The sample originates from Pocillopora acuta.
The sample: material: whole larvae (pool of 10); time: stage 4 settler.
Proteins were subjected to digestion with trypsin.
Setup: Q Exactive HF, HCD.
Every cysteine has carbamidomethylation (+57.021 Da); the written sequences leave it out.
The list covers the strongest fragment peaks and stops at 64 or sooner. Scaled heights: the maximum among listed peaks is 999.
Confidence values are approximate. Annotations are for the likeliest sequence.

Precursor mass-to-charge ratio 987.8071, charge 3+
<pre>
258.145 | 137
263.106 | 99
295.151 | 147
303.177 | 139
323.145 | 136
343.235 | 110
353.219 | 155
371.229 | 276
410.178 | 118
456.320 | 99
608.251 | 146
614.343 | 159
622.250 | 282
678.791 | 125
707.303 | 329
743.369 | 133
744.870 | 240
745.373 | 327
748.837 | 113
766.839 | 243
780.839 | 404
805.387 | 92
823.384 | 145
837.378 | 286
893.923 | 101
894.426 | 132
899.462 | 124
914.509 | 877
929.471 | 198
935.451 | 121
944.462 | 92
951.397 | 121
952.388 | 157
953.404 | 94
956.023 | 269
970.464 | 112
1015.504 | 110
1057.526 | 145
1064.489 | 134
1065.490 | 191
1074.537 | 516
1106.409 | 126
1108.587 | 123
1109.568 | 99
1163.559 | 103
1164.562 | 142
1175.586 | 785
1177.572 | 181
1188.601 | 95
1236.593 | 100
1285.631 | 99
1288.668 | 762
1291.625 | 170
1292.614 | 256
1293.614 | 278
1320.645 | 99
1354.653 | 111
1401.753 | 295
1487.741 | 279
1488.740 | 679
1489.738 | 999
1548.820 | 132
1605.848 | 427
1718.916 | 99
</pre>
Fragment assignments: [(295.151, "a4"), (323.145, "b4"), (410.178, "b5"), (622.250, "b11²⁺"), (678.791, "b12²⁺"), (707.303, "b13²⁺"), (780.839, "b14²⁺"), (837.378, "b15²⁺"), (893.923, "b16²⁺"), (894.426, "b16²⁺ M+1"), (914.509, "y9"), (935.451, "b17-H2O²⁺"), (1074.537, "y10"), (1175.586, "y11"), (1288.668, "y12"), (1401.753, "y13"), (1548.820, "y14"), (1605.848, "y15"), (1718.916, "y16")]
Proposed peptides:
  GAGHSFM[+15.9949]WSEHLGFILTCPSNLGTGLR (0.90)
Modified residues: oxidation on M7 | Formula: C131H197N37O38S2 | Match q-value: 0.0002 | Stretches of unproven order: G1-H4, F6-H11, P19-R27